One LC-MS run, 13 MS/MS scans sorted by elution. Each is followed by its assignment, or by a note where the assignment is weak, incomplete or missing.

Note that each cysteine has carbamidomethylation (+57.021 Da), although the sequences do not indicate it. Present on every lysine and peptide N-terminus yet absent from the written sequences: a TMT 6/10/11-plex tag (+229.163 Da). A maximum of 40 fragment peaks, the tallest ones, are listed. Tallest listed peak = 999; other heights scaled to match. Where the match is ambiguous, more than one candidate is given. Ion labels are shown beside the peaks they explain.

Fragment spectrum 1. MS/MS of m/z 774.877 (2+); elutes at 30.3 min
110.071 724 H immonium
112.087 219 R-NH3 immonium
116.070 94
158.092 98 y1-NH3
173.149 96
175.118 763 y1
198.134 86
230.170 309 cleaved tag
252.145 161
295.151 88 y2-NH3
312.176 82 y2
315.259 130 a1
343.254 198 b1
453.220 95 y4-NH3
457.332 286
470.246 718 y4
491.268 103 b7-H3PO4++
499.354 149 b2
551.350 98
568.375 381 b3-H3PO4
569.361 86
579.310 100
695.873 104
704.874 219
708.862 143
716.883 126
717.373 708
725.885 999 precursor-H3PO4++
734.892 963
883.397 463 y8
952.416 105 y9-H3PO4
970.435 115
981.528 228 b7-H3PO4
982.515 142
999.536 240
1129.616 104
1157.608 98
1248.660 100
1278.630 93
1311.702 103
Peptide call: LRS[Phospho]PSNDSAHR
Confidence: very likely, 95%
Close rivals: nothing close
Modified residues: phosphorylation on S3
Molecular formula: C57[13C]4H103N21[15N]O23P
Bonds covered: 6 of 10
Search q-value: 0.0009
Precursor neutral mass: 1547.739 Da

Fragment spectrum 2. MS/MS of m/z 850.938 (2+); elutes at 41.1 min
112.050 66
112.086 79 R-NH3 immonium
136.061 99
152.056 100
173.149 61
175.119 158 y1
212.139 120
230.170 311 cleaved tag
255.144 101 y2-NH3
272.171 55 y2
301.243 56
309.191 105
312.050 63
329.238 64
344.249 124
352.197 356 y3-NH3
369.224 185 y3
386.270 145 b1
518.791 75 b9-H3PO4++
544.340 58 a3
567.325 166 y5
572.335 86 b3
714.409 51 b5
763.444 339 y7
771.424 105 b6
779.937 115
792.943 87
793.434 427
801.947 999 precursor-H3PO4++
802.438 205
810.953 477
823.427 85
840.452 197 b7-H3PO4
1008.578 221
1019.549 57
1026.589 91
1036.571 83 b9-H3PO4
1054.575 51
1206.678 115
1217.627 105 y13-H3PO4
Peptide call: RGEAAGS[Phospho]PVPTPPR
Confidence: near certain, 99%
Close rivals: nothing close
Modified residues: phosphorylation on S7
Molecular formula: C67[13C]4H119N21[15N]O24P
Bonds covered: 9 of 13
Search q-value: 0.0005
Precursor neutral mass: 1699.861 Da

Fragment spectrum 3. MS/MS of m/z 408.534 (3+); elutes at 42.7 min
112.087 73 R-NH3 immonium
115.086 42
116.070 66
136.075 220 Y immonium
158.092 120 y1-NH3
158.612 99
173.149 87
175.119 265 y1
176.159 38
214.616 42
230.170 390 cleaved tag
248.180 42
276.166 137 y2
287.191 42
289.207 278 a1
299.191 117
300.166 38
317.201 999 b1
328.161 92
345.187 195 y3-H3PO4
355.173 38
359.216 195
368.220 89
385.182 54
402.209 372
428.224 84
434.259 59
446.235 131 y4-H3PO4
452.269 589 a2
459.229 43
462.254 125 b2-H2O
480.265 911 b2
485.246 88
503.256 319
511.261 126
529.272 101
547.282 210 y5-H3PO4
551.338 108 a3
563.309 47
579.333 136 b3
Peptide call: SYVTTS[Phospho]TR
Confidence: likely, 70%
Close rivals: SYVTT[Phospho]STR (long shot, 15%); SYVTTST[Phospho]R (long shot, 5%)
Precursor neutral mass: 1222.580 Da

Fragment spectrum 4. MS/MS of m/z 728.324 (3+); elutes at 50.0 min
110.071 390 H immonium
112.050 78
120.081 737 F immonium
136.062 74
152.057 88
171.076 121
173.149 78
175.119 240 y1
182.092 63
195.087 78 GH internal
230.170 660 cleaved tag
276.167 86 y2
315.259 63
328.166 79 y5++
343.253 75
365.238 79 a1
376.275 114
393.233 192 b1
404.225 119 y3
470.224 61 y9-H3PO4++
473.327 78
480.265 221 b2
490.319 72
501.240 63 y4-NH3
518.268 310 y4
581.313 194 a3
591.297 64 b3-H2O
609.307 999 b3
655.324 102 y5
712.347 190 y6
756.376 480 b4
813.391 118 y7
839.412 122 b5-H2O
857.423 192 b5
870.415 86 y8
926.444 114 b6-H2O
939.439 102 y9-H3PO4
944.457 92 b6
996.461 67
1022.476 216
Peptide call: YSEFTSTTS[Phospho]GTGHNQTR
Confidence: very likely, 90%
Close rivals: nothing close
Modified residues: phosphorylation on S9
Molecular formula: C85[13C]4H137N25[15N]O36P
Bonds covered: 14 of 16
Precursor neutral mass: 2181.950 Da

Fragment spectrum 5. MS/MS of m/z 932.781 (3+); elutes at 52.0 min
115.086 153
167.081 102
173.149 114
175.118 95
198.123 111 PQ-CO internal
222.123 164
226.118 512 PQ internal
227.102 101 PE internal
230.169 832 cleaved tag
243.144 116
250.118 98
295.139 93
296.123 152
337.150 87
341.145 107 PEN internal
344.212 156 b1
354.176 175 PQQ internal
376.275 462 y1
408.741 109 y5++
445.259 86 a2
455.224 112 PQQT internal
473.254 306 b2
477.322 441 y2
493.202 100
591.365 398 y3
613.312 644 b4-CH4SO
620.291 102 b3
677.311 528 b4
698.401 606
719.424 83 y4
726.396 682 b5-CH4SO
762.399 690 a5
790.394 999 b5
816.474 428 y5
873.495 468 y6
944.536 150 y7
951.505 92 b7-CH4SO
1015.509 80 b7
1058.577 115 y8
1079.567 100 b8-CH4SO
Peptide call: NEM[Oxidation]GIPQQTTS[Phospho]PENAGPQNTK
Confidence: likely, 65%
Close rivals: NEM[Oxidation]GIPQQT[Phospho]TSPENAGPQNTK (long shot, 20%); NEM[Oxidation]GIPQQTT[Phospho]SPENAGPQNTK (long shot, 15%)
Precursor neutral mass: 2795.321 Da

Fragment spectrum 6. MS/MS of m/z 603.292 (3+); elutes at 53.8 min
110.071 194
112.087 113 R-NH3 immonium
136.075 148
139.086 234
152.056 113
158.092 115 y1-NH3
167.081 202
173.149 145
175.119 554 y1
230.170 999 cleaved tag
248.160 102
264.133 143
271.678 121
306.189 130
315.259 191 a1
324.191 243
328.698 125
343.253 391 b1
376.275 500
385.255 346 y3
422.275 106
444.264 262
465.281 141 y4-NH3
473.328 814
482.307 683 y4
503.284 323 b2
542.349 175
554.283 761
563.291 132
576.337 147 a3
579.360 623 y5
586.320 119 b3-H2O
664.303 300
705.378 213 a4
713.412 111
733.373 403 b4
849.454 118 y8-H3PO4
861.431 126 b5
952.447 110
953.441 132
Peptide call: ICTEQSNS[Phospho]PPPIR
Confidence: very likely, 95%
Close rivals: nothing close
Modified residues: phosphorylation on S8
Molecular formula: C70[13C]4H124N20[15N]O27PS
Bonds covered: 8 of 12
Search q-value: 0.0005
Precursor neutral mass: 1806.854 Da

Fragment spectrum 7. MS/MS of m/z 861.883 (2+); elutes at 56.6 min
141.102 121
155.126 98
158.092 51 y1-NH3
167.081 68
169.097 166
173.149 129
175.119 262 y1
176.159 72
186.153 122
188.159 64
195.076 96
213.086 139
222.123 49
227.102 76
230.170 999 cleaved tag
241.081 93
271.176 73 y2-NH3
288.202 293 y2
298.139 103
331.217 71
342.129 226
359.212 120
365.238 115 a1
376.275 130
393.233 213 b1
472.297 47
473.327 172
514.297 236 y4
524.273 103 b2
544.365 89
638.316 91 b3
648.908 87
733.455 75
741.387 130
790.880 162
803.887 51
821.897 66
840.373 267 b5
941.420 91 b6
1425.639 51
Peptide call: YMNSDTTS[Phospho]PELR
Confidence: very likely, 85%
Close rivals: YMNSDTT[Phospho]SPELR (long shot, 10%)
Modified residues: phosphorylation on S8
Molecular formula: C66[13C]4H113N17[15N]O28PS
Bonds covered: 8 of 11
Precursor neutral mass: 1721.751 Da

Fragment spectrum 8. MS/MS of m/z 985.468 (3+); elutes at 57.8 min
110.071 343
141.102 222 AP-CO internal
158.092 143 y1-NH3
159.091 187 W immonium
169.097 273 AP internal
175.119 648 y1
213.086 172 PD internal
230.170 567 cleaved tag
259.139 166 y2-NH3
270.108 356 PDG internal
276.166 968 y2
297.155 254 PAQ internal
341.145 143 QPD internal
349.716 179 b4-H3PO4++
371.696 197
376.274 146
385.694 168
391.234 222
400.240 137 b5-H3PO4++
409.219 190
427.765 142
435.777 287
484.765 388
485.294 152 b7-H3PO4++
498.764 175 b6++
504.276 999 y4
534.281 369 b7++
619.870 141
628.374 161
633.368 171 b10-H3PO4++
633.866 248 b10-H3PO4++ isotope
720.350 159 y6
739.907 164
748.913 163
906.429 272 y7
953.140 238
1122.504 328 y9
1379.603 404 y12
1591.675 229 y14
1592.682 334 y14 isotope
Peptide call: RRSS[Phospho]TVAPAQPDGAESEWTDVETR
Confidence: toss-up, 60%
Close rivals: RRS[Phospho]STVAPAQPDGAESEWTDVETR (long shot, 35%)
Precursor neutral mass: 2953.382 Da

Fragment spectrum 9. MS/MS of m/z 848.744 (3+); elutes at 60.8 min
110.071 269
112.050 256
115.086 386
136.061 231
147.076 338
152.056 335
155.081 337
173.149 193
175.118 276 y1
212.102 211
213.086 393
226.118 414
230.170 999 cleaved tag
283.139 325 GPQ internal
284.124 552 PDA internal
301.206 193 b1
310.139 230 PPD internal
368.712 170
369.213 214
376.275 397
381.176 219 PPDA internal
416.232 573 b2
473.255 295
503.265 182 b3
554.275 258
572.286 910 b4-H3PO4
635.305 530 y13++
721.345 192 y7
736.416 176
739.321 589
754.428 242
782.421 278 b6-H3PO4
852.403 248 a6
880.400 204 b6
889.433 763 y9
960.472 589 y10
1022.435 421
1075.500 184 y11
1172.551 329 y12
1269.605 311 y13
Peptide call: ADSS[Phospho]PILGPQPPDAPASGTEATR
Confidence: near certain, 98%
Close rivals: nothing close
Modified residues: phosphorylation on S4
Molecular formula: C102[13C]4H172N28[15N]O41P
Bonds covered: 11 of 22
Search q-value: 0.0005
Precursor neutral mass: 2543.210 Da

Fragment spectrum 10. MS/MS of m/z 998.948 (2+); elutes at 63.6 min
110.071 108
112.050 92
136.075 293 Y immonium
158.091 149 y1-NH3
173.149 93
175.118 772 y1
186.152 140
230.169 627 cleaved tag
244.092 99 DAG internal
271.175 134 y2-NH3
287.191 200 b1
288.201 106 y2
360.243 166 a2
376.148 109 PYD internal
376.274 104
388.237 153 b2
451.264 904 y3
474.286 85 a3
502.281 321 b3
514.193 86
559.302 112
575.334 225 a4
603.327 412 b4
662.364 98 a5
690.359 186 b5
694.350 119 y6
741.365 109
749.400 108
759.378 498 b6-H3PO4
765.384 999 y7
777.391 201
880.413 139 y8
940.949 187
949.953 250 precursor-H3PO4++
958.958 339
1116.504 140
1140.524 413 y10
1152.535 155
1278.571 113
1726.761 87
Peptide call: GTNTSS[Phospho]PYDAGADYLR
Confidence: near certain, 98%
Close rivals: nothing close
Modified residues: phosphorylation on S6
Molecular formula: C79[13C]4H127N21[15N]O33P
Bonds covered: 12 of 15
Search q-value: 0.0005
Precursor neutral mass: 1995.881 Da

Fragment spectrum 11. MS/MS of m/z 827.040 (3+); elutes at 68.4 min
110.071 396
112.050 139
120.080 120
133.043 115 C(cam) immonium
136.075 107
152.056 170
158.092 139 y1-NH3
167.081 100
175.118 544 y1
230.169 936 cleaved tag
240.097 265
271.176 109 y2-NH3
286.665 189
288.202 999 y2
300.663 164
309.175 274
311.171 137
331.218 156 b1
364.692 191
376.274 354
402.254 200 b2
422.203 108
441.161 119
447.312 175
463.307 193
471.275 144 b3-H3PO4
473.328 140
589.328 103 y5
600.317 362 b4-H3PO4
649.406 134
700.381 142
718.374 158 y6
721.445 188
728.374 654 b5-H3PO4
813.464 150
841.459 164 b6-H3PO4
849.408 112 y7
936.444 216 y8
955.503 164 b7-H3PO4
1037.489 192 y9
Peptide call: TAS[Phospho]EQINCTQTSMEVSDLR
Confidence: near certain, 99%
Close rivals: nothing close
Modified residues: phosphorylation on S3
Molecular formula: C93[13C]4H165N27[15N]O41PS2
Bonds covered: 9 of 18
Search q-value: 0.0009
Precursor neutral mass: 2478.098 Da

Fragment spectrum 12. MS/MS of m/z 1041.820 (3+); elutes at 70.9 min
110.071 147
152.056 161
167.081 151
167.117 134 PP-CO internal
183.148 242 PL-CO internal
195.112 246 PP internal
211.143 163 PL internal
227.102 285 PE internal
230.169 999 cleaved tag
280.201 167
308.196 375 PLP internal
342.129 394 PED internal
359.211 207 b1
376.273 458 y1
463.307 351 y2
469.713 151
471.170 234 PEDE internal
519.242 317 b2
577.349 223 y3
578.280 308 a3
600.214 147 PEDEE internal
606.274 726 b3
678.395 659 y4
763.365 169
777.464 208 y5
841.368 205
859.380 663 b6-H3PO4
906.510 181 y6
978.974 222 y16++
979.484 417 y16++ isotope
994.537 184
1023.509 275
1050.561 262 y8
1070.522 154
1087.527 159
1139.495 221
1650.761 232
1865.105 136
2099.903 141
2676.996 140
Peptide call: ECSPSS[Phospho]PLPPLPEDEEGSEVTNSK
Confidence: likely, 70%
Close rivals: ECSPS[Phospho]SPLPPLPEDEEGSEVTNSK (long shot, 30%)
Precursor neutral mass: 3122.438 Da

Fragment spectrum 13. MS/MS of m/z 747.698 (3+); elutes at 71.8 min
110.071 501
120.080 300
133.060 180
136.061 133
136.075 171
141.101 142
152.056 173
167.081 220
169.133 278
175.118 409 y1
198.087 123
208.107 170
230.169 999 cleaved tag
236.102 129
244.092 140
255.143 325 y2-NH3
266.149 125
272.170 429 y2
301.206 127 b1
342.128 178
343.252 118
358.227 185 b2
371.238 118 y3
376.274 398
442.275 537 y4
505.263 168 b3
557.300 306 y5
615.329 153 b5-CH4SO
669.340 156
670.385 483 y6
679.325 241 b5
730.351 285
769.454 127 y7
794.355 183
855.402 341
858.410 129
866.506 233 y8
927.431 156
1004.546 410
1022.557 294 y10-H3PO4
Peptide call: AGM[Oxidation]SSNQSISS[Phospho]PVLDAVPR
Confidence: likely, 80%
Close rivals: AGM[Oxidation]SSNQSIS[Phospho]SPVLDAVPR (long shot, 10%)
Precursor neutral mass: 2240.072 Da

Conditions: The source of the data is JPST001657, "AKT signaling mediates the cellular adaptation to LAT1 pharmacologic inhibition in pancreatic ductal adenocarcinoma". Sample from Homo sapiens. The peptides come from proteins digested with trypsin. MS instrument: Q Exactive.